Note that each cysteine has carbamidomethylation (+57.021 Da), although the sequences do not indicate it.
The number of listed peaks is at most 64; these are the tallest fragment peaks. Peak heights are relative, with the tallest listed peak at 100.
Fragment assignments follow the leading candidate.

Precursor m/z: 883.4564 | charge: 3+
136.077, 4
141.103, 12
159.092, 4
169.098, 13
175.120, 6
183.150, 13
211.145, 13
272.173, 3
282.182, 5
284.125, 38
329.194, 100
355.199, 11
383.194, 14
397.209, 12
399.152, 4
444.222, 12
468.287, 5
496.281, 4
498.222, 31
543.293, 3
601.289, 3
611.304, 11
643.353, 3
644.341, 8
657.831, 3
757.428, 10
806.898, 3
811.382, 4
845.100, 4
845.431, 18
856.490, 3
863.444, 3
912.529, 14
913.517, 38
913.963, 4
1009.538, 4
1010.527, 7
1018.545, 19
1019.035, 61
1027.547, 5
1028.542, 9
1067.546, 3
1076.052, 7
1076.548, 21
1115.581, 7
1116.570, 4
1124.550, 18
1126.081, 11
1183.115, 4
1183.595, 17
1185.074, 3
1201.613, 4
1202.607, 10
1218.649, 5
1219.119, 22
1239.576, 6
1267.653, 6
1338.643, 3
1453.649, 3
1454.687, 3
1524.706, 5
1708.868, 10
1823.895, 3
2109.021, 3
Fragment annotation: no assignments
Proposed sequence: unknown

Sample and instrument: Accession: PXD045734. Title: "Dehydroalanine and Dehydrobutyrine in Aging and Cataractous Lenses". The sample derives from Homo sapiens. Conditions of this sample: material: lens fiber cells; extract: urea-insoluble fraction. Protein digestion was performed with trypsin. Data were collected with HCD fragmentation on Q Exactive.